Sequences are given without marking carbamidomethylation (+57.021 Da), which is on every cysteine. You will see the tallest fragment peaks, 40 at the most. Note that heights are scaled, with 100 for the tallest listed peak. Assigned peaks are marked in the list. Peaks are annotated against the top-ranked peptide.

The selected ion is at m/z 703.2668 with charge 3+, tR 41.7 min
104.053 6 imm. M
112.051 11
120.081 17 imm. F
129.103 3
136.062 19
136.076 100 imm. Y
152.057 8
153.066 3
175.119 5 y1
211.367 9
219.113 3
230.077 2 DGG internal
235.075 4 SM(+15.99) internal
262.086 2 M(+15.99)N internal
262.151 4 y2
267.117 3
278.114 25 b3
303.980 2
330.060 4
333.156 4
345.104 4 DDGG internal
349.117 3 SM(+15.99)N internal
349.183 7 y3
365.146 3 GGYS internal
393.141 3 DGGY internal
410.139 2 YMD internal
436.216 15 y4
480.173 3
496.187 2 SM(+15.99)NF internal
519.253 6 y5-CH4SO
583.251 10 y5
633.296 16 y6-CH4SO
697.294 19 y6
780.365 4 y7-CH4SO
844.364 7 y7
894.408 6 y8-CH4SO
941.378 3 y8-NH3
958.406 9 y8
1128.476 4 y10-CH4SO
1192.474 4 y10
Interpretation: GGYMDDGGYSM(+15.99)NFNM(+15.99)SSSR (good); or GGYM(+15.99)DDGGYSMNFNM(+15.99)SSSR (speculative)
The site of the modification is ambiguous.
Modifications: oxidation on M11 and oxidation on M15
Intensity explained: 80%
Observed mass: 2106.779 Da
Order not fixed by the main ion series: G1-Y3, M4-Y9, S10-M11

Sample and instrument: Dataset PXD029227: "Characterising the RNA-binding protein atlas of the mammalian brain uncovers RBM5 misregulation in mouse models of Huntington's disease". The biological material was derived from Mus musculus. Brain hemispheres were dissociated to single cells, UV254-cross-linked or not, lysed in GndHCl and LysC-digested. Lysates were pre-cleared with empty beads (some samples), pulled down with oligo(dT), RNase-treated and trypsin-digested. Peptides were desalted on SCX/C18 StageTips and run by nanoLC-MS/MS on a Q Exactive HF with HCD DDA top12. The sample: material: brain hemisphere dissociated cells; genotype: wild type (R6/2 littermate); treatment: UV cross-linked (254 nm); extract: oligo(dT) pull-down of RNA-bound peptides; method: Q Exactive HF, C18 nanoLC, DDA. Cleavage enzyme: trypsin. The fragments were produced by HCD.